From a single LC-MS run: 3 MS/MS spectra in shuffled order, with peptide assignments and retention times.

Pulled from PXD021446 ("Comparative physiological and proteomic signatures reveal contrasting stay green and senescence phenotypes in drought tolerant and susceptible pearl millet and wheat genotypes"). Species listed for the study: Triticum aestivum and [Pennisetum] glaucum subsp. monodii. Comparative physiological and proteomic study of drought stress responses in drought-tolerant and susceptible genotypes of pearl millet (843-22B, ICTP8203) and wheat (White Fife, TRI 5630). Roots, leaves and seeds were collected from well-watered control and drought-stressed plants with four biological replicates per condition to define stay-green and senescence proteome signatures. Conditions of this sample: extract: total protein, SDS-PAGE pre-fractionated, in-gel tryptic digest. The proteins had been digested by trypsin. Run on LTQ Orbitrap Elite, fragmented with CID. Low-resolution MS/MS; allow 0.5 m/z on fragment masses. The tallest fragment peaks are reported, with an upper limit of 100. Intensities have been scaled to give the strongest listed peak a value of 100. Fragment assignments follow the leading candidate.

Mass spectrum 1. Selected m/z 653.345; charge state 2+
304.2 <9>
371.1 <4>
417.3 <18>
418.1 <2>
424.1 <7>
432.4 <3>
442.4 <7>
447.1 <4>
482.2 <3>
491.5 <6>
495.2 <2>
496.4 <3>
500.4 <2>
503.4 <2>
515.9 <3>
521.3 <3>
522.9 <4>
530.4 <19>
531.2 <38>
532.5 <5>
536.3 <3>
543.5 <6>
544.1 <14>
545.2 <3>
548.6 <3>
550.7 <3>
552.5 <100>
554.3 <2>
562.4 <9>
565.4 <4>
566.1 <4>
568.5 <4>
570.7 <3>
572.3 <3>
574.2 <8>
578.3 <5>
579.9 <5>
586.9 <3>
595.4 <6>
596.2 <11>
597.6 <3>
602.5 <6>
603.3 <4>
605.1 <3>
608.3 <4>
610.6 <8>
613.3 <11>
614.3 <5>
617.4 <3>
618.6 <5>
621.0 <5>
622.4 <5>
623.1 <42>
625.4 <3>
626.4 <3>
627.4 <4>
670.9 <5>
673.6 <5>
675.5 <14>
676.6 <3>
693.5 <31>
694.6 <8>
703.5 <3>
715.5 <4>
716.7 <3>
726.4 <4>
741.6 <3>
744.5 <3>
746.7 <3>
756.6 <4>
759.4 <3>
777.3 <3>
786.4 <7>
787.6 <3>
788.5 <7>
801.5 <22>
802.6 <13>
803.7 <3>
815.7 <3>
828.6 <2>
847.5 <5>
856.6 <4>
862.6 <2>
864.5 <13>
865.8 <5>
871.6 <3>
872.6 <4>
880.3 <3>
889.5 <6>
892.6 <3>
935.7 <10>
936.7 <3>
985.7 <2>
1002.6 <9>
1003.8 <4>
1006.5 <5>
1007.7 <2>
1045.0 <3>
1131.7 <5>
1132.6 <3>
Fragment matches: {"304.2": "y2 +ER", "417.3": "y3 +L", "530.4": "y4 +L", "693.5": "y5 +Y", "864.5": "y6 +K[+43.0058]", "935.7": "y7 +A", "1006.5": "y8 +A", "552.5": "y9^2 +P", "371.1": "b4", "613.3": "b6 +AK[+43.0058]", "889.5": "b8 +YL", "1002.6": "b9 +L", "1131.7": "b10 +E", "675.5": "y5-18", "847.5": "y6-17", "595.4": "b6-18", "759.4": "b7-17", "871.6": "b8-18", "596.2": "b6-17 or y10^2", "418.1": "y3 M+1", "614.3": "b6 M+1", "676.6": "y5-18 M+1", "694.6": "y5 M+1", "936.7": "y7 M+1", "1007.7": "y8 M+1", "1132.6": "b10 M+1"}
Matches:
1. DSPAAK[+43.0058]YLLER, 90%
tR = 81.2 min

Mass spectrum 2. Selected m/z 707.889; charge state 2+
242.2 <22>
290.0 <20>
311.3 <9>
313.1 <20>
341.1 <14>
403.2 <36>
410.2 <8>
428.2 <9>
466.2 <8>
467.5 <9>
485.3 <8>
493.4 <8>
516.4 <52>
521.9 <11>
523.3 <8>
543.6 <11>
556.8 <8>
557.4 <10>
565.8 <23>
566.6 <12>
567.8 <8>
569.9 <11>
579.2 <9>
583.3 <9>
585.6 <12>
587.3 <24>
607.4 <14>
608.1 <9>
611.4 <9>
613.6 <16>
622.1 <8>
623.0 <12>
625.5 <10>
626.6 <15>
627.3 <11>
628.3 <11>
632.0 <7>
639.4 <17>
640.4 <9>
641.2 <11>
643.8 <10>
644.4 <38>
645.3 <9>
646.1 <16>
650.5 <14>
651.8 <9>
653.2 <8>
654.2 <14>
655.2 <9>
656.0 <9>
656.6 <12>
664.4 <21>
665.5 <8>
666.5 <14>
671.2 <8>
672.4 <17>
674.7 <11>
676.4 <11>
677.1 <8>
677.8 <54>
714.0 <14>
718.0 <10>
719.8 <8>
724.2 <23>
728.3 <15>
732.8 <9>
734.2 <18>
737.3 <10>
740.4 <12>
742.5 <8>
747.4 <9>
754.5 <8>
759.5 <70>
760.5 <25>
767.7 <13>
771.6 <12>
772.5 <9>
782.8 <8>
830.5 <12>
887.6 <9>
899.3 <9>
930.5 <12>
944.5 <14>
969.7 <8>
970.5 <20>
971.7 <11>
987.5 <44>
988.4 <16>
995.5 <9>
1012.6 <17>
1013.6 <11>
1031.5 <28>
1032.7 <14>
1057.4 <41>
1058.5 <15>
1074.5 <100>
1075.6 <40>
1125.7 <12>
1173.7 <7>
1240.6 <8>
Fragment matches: {"290.0": "y2 +DR", "403.2": "y3 +I", "516.4": "y4 +I", "644.4": "y5 +Q", "759.5": "y6 +D", "930.5": "y7 +K[+43.0058]", "987.5": "y8 +G", "1074.5": "y9 +S", "1173.7": "y10 +V", "587.3": "y10^2", "672.4": "y12^2 +GL", "242.2": "b3 +AGL", "341.1": "b4 +V", "428.2": "b5 +S", "485.3": "b6 +G", "1012.6": "b10", "1125.7": "b11 +I", "1240.6": "b12 +D", "742.5": "y6-17", "970.5": "y8-17", "410.2": "b5-18", "639.4": "b7-17", "754.5": "b8-17", "640.4": "b7-17 M+1", "645.3": "y5 M+1", "760.5": "y6 M+1", "971.7": "y8-17 M+1", "988.4": "y8 M+1", "1013.6": "b10 M+1", "1075.6": "y9 M+1"}
Matches:
1. AGLVSGK[+43.0058]DQIIDR, 90%
tR = 72.4 min

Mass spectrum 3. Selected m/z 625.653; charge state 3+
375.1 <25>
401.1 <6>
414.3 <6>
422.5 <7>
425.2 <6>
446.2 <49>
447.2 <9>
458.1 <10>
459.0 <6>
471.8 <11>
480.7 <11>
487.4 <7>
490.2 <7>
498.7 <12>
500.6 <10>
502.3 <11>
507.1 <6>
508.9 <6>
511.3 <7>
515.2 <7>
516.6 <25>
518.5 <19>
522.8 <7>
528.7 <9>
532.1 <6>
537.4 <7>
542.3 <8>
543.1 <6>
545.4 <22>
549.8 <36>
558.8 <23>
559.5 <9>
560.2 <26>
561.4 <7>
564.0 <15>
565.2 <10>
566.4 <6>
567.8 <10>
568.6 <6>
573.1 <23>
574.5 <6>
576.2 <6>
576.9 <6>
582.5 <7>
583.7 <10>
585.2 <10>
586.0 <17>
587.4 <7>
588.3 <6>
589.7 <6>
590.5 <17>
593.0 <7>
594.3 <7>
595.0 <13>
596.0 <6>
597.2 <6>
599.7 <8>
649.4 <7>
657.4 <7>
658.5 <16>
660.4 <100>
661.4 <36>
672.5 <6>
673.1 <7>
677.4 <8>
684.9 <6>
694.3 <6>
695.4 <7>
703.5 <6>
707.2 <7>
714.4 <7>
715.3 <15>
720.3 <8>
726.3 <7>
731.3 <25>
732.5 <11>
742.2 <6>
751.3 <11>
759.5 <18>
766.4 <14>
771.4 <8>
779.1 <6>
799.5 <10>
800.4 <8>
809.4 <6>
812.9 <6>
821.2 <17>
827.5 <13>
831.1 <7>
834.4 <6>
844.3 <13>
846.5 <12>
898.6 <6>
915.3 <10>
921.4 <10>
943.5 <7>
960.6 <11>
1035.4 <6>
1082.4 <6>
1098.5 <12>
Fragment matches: {"375.1": "y3 +SLR", "446.2": "y4 +A", "545.4": "y5 +V", "660.4": "y6 +D", "759.5": "y7 +V", "846.5": "y8 +S", "960.6": "y9 +N", "480.7": "y9^2", "516.6": "y10^2 +A", "573.1": "y11^2 +L", "658.5": "y12^2 +K[+43.0058]", "560.2": "b5", "731.3": "b6 +K[+43.0058]", "844.3": "b7 +L", "558.8": "b10^2 +ANS", "542.3": "b5-18", "1098.5": "b10-18", "549.8": "b10-18^2", "715.3": "b13^2 or y13^2", "561.4": "b5 M+1", "661.4": "y6 M+1", "732.5": "b6 M+1"}
Matches:
1. TDDDIK[+43.0058]LANSVDVASLR, 90%
tR = 87.5 min